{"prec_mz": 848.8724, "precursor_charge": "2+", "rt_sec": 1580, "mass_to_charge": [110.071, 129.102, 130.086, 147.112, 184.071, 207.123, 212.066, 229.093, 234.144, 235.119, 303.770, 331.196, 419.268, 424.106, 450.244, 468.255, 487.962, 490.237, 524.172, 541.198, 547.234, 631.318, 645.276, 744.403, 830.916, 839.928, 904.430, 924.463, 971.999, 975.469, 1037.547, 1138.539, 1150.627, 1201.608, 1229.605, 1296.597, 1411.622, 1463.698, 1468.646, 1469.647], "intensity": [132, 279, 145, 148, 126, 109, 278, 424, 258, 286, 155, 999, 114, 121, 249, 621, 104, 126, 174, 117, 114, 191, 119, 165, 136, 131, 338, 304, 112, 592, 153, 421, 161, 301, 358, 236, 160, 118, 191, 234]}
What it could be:
- NNGDGTYAC(+71.04)VYHPSK [moderate, 75%]
Neutral mass: 1695.730 Da
Fragment assignments:
y3	331.196
y4	468.255
y8	975.469
b2	229.093
y9	1138.539
y7	904.430
internal HP	235.119
y1-18	129.102
b2-17	212.066
y2	234.144
y4-18	450.244
y11	1296.597
y13 isotope	1469.647
y13	1468.646
y5	631.318
y12	1411.622
y1	147.112
y1-17	130.086
Imm-H	110.071
b6-18	541.198
internal HP-28	207.123

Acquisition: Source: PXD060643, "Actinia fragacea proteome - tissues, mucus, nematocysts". Biological source: Actinia fragacea. Experimental condition: material: nematocysts; extract: SDT buffer protein extract, trypsin digest. Proteolysis: trypsin. Measurements were performed with Q Exactive HF as the instrument.